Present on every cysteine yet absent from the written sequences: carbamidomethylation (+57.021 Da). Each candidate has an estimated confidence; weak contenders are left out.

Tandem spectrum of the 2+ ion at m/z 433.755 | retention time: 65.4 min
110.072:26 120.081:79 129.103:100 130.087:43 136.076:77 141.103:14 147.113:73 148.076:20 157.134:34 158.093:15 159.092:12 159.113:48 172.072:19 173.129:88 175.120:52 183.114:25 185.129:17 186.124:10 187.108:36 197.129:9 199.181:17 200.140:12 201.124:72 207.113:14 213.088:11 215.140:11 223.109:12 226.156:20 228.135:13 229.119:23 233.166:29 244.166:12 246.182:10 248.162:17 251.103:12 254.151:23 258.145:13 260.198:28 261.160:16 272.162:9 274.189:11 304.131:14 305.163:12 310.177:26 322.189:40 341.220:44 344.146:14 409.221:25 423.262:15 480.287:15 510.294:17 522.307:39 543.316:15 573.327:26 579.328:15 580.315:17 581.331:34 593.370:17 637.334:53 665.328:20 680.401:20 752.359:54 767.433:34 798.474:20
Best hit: VSVASYLK
Confidence in the match: high
Other candidates: -
Chemical formula: C40H67N9O12
Intensity explained: 30%
Cleavages seen: 7 of 7
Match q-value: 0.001
Order not fixed by the main ion series: none
Peak identities: 129.103 [y1-H2O]; 130.087 [y1-NH3]; 136.076 [imm(Y)]; 147.113 [y1]; 159.113 [a2]; 187.108 [b2]; 258.145 [int SVA]; 260.198 [y2]; 423.262 [y3]; 510.294 [y4]; 581.331 [y5]; 680.401 [y6]; 767.433 [y7]
Probable second peptide in the scan: LDDLSFR, charge 2, m/z 433.23; its peaks: 175.120 [y1]; 229.119 [b2]; 322.189 [y2]; 344.146 [b3]; 409.221 [y3]; 522.307 [y4]; 637.334 [y5]; 752.359 [y6]

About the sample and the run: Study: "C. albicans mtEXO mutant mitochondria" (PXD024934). Species: Candida albicans. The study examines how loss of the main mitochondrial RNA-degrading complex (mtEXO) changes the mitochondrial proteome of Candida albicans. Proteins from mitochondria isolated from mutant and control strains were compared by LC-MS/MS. Sample details: material: isolated mitochondria; extract: FASP trypsin digest. Proteins were subjected to digestion with trypsin. MS2 spectra: HCD, acquired on LTQ Orbitrap Elite.